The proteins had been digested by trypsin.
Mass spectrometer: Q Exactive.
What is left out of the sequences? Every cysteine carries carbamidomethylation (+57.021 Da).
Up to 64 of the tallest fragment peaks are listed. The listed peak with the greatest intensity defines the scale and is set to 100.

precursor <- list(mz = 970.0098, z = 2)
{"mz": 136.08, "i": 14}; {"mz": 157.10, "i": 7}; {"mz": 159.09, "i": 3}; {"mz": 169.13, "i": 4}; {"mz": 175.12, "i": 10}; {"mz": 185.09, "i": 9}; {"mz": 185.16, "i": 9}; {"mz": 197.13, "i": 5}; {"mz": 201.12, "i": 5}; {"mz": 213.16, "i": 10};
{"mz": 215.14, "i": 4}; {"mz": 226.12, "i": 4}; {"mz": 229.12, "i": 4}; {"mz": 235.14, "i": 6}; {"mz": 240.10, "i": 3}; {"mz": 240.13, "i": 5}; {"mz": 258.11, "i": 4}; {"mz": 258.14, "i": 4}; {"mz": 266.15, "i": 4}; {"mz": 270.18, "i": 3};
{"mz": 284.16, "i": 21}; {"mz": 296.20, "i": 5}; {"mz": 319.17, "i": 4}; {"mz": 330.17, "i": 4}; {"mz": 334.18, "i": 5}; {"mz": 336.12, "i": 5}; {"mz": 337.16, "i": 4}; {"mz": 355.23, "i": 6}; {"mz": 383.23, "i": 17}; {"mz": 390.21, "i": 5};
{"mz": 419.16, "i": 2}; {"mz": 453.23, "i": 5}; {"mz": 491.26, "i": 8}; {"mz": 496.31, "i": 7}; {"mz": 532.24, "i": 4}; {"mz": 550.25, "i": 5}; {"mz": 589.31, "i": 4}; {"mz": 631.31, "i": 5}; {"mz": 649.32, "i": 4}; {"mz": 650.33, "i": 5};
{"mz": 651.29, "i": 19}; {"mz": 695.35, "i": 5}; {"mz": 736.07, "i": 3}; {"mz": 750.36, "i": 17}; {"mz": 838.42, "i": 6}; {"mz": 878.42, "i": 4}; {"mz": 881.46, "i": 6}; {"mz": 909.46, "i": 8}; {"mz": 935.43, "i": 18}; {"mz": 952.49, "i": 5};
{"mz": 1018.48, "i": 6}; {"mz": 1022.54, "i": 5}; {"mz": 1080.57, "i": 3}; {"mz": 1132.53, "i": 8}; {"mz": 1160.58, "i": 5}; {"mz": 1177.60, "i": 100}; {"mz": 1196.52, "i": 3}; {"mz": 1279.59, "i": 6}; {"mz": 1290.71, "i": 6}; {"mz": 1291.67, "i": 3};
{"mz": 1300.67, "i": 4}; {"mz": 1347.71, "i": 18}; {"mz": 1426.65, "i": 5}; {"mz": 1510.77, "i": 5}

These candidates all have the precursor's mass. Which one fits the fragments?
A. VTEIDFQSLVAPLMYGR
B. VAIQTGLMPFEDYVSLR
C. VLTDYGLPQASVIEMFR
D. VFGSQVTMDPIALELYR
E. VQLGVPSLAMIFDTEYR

Candidate C.

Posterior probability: 0.90
Annotation: 136.08 imm. Y, 175.12 y1, 185.16 a2, 197.13 int LT-18, 213.16 b2, 215.14 int LT, 226.12 int PQ, 240.13 int ASV-18, 258.14 int ASV, 296.20 b3-18, 330.17 int LTD, 334.18 int YGL, 336.12 int DYG, 453.23 y3, 589.31 y10^2, 631.31 b6-18, 649.32 b6, 695.35 y5, 881.46 y7, 952.49 y8, 1160.58 y10-17, 1177.60 y10, 1347.71 y12, 1510.77 y13